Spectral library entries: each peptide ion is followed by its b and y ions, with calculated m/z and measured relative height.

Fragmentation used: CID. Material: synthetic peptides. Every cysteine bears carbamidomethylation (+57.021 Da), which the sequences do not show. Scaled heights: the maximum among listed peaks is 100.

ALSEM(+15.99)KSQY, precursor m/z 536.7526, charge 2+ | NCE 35
182.081=20% [y1]
185.128=18% [b2]
272.160=6% [b3]
310.140=7% [y2]
336.655=1% [y5 2+]
338.670=1% [b6 2+]
382.186=7% [b7 2+]
397.172=5% [y3]
401.176=6% [y6 2+]
401.203=6% [b4]
444.692=100% [y7 2+]
446.216=48% [b8 2+]
501.234=7% [y8 2+]
525.267=7% [y4]
548.238=4% [b5]
672.302=21% [y5]
676.333=6% [b6]
763.365=16% [b7]
801.345=15% [y6]
888.377=77% [y7]
891.424=56% [b8]
1001.461=1% [y8]

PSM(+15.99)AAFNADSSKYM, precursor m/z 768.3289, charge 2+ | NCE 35
313.122=33% [y2]
332.127=13% [b3]
401.176=1% [y7 2+]
403.165=24% [b4]
441.217=18% [y3]
458.197=3% [y8 2+]
474.202=39% [b5]
528.249=16% [y4]
567.250=6% [y10 2+]
612.272=5% [b12 2+]
615.281=61% [y5]
621.270=52% [b6]
676.286=31% [y12 2+]
693.803=91% [b13 2+]
719.802=13% [y13 2+]
730.308=42% [y6]
735.313=38% [b7]
801.345=31% [y7]
806.350=24% [b8]
915.388=71% [y8]
921.377=66% [b9]
1008.409=16% [b10]
1062.456=100% [y9]
1095.441=25% [b11]
1133.493=48% [y10]
1204.530=40% [y11]
1223.536=81% [b12]
1351.566=18% [y12]
1386.599=2% [b13]
1438.598=10% [y13]

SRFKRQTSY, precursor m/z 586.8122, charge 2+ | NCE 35
182.081=8% [y1]
244.140=34% [b2]
260.156=3% [b4 2+]
269.113=20% [y2]
338.206=22% [b5 2+]
370.161=2% [y3]
391.209=14% [b3]
402.235=30% [b6 2+]
452.759=32% [b7 2+]
465.246=43% [y7 2+]
498.219=8% [y4]
519.304=33% [b4]
543.296=20% [y8 2+]
654.321=30% [y5]
675.405=21% [b5]
782.416=31% [y6]
803.464=1% [b6]
904.511=1% [b7]
929.484=100% [y7]

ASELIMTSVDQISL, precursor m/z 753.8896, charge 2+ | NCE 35
219.134=9% [y2]
288.119=2% [b3]
332.218=10% [y3]
401.203=22% [b4]
460.277=6% [y4]
514.287=57% [b5]
575.304=42% [y5]
645.328=59% [b6]
674.372=23% [y6]
746.375=84% [b7]
761.404=8% [y7]
833.407=9% [b8]
862.452=62% [y8]
932.476=15% [b9]
993.492=100% [y9]
1047.503=18% [b10]
1106.576=11% [y10]
1175.561=17% [b11]
1219.660=2% [y11]
1288.645=45% [b12]

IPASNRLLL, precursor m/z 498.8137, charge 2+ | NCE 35
211.144=5% [b2]
245.186=3% [y2]
257.689=1% [y4 2+]
282.181=2% [b3]
320.182=1% [b6 2+]
358.227=1% [y6 2+]
358.270=1% [y3]
369.213=3% [b4]
376.724=9% [b7 2+]
433.266=35% [b8 2+]
442.272=100% [y8 2+]
483.256=2% [b5]
514.371=1% [y4]
628.414=2% [y5]
639.357=2% [b6]
715.446=6% [y6]
752.441=6% [b7]
786.483=11% [y7]
865.525=4% [b8]
883.536=8% [y8]

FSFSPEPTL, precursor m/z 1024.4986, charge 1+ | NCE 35
330.202=30% [y3]
459.245=1% [y4]
469.208=11% [b4]
556.298=100% [y5]
566.261=3% [b5]
643.330=28% [y6]
695.304=76% [b6]
790.398=14% [y7]
792.356=2% [b7]
877.430=1% [y8]
893.404=33% [b8]

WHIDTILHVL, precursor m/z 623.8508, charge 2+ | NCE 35
231.170=1% [y2]
324.146=17% [b2]
327.156=1% [b5 2+]
368.229=4% [y3]
437.230=6% [b3]
440.240=2% [b7 2+]
462.282=1% [y8 2+]
481.313=1% [y4]
508.769=100% [b8 2+]
552.257=2% [b4]
558.303=27% [b9 2+]
594.397=1% [y5]
653.304=1% [b5]
695.445=1% [y6]
766.388=2% [b6]
810.472=6% [y7]
879.472=6% [b7]
923.556=17% [y8]
1016.531=6% [b8]
1060.615=1% [y9]
1115.600=1% [b9]

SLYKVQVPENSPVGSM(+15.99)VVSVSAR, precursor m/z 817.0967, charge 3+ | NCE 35
246.156=5% [y2]
296.179=8% [b5 2+]
333.188=45% [y3]
359.216=10% [y7 2+]
360.208=3% [b6 2+]
364.187=15% [b3]
409.742=8% [b7 2+]
432.257=34% [y4]
458.269=12% [b8 2+]
476.250=26% [y9 2+]
492.282=11% [b4]
519.289=86% [y5]
554.295=18% [y11 2+]
591.350=74% [b5]
602.821=86% [y12 2+]
618.357=100% [y6]
623.327=29% [b11 2+]
646.337=72% [y13 2+]
671.854=55% [b12 2+]
703.359=76% [y14 2+]
717.425=55% [y7]
719.409=57% [b6]
721.388=55% [b13 2+]
793.415=62% [b15 2+]
864.461=22% [y8]
865.941=55% [y17 2+]
866.932=43% [b16 2+]
915.530=15% [b8]
916.467=39% [b17 2+]
929.970=22% [y18 2+]
951.493=44% [y9]
966.001=27% [b18 2+]
979.504=16% [y19 2+]
1008.514=70% [y10]
1009.517=79% [b19 2+]
1043.552=24% [y20 2+]
1044.572=32% [b9]
1059.051=8% [b20 2+]
1102.567=5% [b21 2+]
1107.583=10% [y11]
1125.083=20% [y21 2+]
1138.086=4% [b22 2+]
1158.615=21% [b10]
1181.625=1% [y22 2+]
1204.635=72% [y12]
1245.647=23% [b11]
1291.667=14% [y13]
1342.700=8% [b12]
1405.710=4% [y14]
1441.769=3% [b13]